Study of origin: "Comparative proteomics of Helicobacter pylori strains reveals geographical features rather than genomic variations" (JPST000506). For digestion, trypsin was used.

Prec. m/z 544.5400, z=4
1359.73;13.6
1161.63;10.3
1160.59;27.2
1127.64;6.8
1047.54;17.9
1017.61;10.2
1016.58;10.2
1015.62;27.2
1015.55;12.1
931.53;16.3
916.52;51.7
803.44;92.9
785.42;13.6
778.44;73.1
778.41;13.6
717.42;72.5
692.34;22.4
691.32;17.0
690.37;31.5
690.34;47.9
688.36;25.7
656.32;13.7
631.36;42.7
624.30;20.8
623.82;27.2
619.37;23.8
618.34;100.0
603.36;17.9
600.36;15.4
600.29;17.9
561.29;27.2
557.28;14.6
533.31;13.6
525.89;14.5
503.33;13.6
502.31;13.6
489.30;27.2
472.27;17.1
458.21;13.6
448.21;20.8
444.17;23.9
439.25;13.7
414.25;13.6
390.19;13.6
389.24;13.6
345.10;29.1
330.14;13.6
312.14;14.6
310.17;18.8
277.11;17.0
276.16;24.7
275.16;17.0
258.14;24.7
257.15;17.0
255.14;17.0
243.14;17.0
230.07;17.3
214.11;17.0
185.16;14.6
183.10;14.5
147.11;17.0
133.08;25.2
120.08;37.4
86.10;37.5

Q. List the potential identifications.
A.
* KGDFLELLVNDDVVETIQK, firm

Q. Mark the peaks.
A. 618.34 y5 | 803.44 b7 | 717.42 y6 | 916.52 b8 | 690.34 b6 | 86.10 imm L/I | 345.10 int. NDD | 489.30 y4 | 561.29 b5 | 1160.59 y10 | 258.14 y2-NH3 | 444.17 int. VNDD | 448.21 b4 | 472.27 y4-NH3 | 147.11 y1 | 243.14 int. LE | 275.16 y2 | 931.53 y8 | 390.19 int. FLE | 533.31 a5 | 785.42 b7-H2O | 1015.55 b9

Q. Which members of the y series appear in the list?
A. y1, y2, y4, y5, y6, y8 and y10.

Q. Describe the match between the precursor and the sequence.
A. From the calculated m/z, 544.5440, an error of -7.4 ppm follows.

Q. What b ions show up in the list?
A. b4, b5, b6, b7, b8 and b9.